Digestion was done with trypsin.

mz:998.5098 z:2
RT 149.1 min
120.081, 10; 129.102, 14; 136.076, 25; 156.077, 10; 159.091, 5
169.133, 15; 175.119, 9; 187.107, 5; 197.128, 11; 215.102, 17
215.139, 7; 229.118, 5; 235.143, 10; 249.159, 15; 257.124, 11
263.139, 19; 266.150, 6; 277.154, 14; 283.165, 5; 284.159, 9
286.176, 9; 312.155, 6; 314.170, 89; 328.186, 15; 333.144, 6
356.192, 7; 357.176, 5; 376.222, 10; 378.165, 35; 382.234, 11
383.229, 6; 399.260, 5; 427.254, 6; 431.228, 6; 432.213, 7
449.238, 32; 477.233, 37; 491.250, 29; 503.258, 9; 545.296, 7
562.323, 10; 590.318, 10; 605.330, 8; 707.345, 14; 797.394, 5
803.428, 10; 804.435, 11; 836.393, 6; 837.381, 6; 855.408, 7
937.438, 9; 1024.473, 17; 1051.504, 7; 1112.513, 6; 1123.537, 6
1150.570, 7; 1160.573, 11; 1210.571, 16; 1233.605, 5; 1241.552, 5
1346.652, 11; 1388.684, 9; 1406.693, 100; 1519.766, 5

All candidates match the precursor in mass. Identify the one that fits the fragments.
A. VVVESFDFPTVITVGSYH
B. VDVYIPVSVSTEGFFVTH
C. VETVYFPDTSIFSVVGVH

The answer is B. Matching the b and y ions to the spectrum gives 2 for A, 16 for B and 3 for C.

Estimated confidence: confident
Annotated peaks: 120.08 (imm(F)), 136.08 (imm(Y)), 156.08 (y_1+), 169.13 (internal PV-CO), 187.11 (a_2+), 197.13 (internal PV), 215.10 (b_2+), 235.14 (internal VY-CO), 249.16 (internal YI-CO), 257.12 (y_2+), 263.14 (internal VY), 266.15 (internal PVS-H2O), 277.15 (internal YI), 284.16 (internal PVS), 286.18 (a_3+), 314.17 (b_3+), 356.19 (y_3+), 376.22 (internal VYI), 378.17 (internal DVY), 383.23 (internal PVSV), 449.24 (a_4+), 477.23 (b_4+), 491.25 (internal DVYI), 503.26 (y_4+), 562.32 (a_5+), 590.32 (b_5+), 707.35 (y_6+), 836.39 (y_7+), 937.44 (y_8+), 1024.47 (y_9+), 1123.54 (y_10+), 1210.57 (y_11+), 1388.68 (y_13-H2O+), 1406.69 (y_13+), 1519.77 (y_14+)